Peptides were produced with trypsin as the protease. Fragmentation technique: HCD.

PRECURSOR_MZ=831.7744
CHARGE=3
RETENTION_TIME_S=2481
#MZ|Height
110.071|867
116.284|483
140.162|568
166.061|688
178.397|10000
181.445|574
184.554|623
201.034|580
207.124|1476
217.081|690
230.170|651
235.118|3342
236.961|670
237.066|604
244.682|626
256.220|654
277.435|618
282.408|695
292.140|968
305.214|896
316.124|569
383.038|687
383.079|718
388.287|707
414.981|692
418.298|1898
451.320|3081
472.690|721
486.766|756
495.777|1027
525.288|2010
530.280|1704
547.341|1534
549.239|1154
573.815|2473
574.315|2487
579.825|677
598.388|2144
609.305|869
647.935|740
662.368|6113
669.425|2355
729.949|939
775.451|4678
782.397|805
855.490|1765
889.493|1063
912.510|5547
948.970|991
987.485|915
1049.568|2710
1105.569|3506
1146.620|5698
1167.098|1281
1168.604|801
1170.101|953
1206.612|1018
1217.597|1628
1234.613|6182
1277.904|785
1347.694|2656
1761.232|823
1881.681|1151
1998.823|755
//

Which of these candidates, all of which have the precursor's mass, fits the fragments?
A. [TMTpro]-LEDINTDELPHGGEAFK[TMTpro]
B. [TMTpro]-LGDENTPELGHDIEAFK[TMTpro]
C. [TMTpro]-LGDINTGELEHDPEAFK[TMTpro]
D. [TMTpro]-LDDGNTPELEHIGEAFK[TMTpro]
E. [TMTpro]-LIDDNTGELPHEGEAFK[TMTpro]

Best fit: A
Matches (b and y ions) = 17 for A, 4 for B, 5 for C, 5 for D and 5 for E.

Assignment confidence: confident, 99%
Peaks accounted for:
* 110.07 = imm. H
* 207.12 = int(PH-CO)
* 217.08 = int(TD)
* 235.12 = int(PH)
* 292.14 = int(PHG)
* 305.21 = intact tag
* 418.30 = b1+
* 451.32 = y1+
* 525.29 = y7++
* 547.34 = b2+
* 549.24 = int(PHGGEA)
* 573.82 = y8++
* 574.32 = y8++ isotope
* 598.39 = y2+
* 662.37 = b3+
* 669.43 = y3+
* 775.45 = b4+
* 782.40 = b11-H2O++
* 855.49 = y5+
* 889.49 = b5+
* 912.51 = y6+
* 1049.57 = y7+
* 1105.57 = b7+
* 1146.62 = y8+
* 1206.61 = a8+
* 1234.61 = b8+
* 1347.69 = b9+